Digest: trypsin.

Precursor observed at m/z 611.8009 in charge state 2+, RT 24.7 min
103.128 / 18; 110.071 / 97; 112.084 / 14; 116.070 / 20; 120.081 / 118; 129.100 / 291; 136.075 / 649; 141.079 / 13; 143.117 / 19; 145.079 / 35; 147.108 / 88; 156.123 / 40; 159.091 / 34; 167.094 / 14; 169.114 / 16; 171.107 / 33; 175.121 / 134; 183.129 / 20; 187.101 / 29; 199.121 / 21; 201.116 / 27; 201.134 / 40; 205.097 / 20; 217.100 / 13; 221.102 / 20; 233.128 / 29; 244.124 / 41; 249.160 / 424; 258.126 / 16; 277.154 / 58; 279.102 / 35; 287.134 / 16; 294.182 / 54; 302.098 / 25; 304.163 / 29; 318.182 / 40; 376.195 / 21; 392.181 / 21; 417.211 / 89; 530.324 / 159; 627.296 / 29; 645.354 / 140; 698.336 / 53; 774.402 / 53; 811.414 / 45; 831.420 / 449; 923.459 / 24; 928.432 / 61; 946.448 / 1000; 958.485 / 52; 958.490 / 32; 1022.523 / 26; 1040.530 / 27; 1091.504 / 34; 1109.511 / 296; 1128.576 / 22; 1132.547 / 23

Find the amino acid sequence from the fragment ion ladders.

At charge 2+, a precursor m/z of 611.8009 gives a neutral mass of 1221.587 Da.

y ions: C-terminus first, starting mass water plus a proton (19.018):
y1 175.121: +156.103 = R
y2 304.163: +129.042 = E
y4 530.324: +226.161 = possibly L/I + L/I
y5 645.354: +115.030 = D
y6 774.402: +129.048 = E
y7 831.420: +57.018 = G
y8 946.448: +115.028 = D
y9 1109.511: +163.063 = Y
Gap from the last y ion to MH+: 113.08 = L/I

b-ion ladder, read starting at the N-terminus, from a single proton (1.007):
b2 277.154: +276.147 = a gap consistent with L/I + Y
b3 392.181: +115.027 = D

These singly charged ions give only part of the sequence: LYDGED{226.161}ER. I and L are not distinguished.

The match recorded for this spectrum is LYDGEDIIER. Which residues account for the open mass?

II weighs 226.168, for the gap of 226.161.
Whole peptide: calculated 1221.588 Da, measured 1221.587.

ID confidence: 99%
Peak labels:
136.075 → imm Y
175.121 → y1
249.160 → a2
277.154 → b2
287.134 → y2-NH3
302.098 → int. DGE
304.163 → y2
392.181 → b3
530.324 → y4
645.354 → y5
774.402 → y6
831.420 → y7
928.432 → y8-H2O
946.448 → y8
1091.504 → y9-H2O
1109.511 → y9